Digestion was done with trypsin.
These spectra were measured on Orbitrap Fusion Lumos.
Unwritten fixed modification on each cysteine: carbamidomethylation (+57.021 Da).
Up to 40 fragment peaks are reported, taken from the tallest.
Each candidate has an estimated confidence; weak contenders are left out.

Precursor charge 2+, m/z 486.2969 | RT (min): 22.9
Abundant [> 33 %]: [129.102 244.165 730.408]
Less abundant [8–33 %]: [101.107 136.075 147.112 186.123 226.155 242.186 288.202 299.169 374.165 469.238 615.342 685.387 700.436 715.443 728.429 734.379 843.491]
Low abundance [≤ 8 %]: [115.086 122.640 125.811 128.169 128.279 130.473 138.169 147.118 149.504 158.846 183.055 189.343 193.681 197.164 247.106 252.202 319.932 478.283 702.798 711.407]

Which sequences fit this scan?
KLSTQGIPK (confident, 99%)

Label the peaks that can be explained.
101.11 a1; 129.10 y1-H2O; 147.11 y1; 226.16 y2-H2O; 242.19 b2; 244.17 y2; 299.17 b6-H2O 2+; 374.17 internal STQG; 615.34 b6; 700.44 a7; 711.41 b7-NH3; 728.43 b7; 730.41 y7; 843.49 y8

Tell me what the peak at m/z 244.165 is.
Peak m/z 244.165 -> y2: the last 2 residues (PK), charge 1+.

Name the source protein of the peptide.
Lipoprotein (Fjoh_4478, A5FBE8), residues 84 to 92.

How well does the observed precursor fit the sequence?
The theoretical value, m/z 486.2978, yields a relative error of -1.9 ppm.